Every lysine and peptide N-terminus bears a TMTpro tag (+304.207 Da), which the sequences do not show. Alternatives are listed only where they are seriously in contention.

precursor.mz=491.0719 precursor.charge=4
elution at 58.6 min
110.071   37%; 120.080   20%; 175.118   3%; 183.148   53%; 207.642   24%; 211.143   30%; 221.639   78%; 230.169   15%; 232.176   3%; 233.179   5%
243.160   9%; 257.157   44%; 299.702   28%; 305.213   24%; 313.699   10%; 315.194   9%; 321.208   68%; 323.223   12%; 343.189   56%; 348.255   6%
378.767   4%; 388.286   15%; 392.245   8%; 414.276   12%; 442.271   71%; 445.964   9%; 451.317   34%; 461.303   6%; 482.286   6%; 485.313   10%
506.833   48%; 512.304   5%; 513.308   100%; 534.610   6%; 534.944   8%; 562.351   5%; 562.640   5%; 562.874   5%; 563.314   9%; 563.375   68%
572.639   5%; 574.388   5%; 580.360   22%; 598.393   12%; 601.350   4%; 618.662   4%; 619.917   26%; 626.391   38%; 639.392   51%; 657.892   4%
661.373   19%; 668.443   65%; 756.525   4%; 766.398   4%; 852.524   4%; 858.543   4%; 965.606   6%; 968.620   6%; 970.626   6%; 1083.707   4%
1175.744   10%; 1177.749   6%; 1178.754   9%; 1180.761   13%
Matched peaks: 513.308 b2, 221.639 b1(2+), 442.271 b1, 563.375 y4(2+), 668.443 y6(2+), 183.148 int IP-28, 506.833 y3(2+), 257.157 b2(2+), 626.391 b3, 110.071 Imm-H, 451.317 y1, 211.143 int IP, 619.917 y5(2+), 305.213 intact tag, 580.360 y2, 598.393 a3, 414.276 a1, 313.699 b3(2+), 485.313 a2, 445.964 y6(3+), 461.303 b7(3+), 562.351 y2-18, 756.525 int PIIK
Proposed peptides:
1. HAIPIIKEK	almost certain
Error: -3.6 ppm; Bond coverage: 8 of 8; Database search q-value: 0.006; Source protein: ATP-dependent RNA helicase DDX3X (DDX3X, O00571); Location: 209-217; Residues the ladder does not order: none

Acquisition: Taxon: Homo sapiens. Recorded for this sample: strain: SK-MEL-28; material: melanoma cells. enzyme=trypsin. Data were collected with HCD fragmentation on Orbitrap Exploris 480.